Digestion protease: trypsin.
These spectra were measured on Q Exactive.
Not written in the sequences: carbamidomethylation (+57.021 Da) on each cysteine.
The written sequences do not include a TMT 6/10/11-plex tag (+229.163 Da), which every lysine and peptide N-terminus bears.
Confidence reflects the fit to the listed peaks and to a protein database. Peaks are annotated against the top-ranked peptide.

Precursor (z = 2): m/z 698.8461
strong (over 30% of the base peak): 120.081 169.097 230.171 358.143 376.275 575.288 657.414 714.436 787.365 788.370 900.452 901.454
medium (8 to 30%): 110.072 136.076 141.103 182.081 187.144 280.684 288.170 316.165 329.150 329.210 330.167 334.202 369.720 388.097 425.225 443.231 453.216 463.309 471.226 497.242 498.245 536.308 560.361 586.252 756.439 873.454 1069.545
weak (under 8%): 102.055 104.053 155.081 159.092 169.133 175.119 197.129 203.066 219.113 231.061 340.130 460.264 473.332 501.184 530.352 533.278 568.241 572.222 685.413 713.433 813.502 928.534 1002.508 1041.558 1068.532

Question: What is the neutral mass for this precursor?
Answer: Computed: 1395.678 Da. Method: (m/z − 1.00728) × 2.

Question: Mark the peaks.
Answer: 182.081: y1 +Y, 329.150: y2 +F, 497.242: y4 +PA, 460.264: b2 +TE, 575.288: b3 +D, 787.365: b5 +PD, 900.452: b6 +L, 1068.532: b8 +PA, 316.165: PAF internal, 102.055: E immonium, 120.081: F immonium, 136.076: Y immonium, 230.171: intact tag

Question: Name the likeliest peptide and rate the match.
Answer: TEDPDLPAFY (confident)

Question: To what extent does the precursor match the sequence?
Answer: m/z (calc) = 698.8453; error = +1.1 ppm.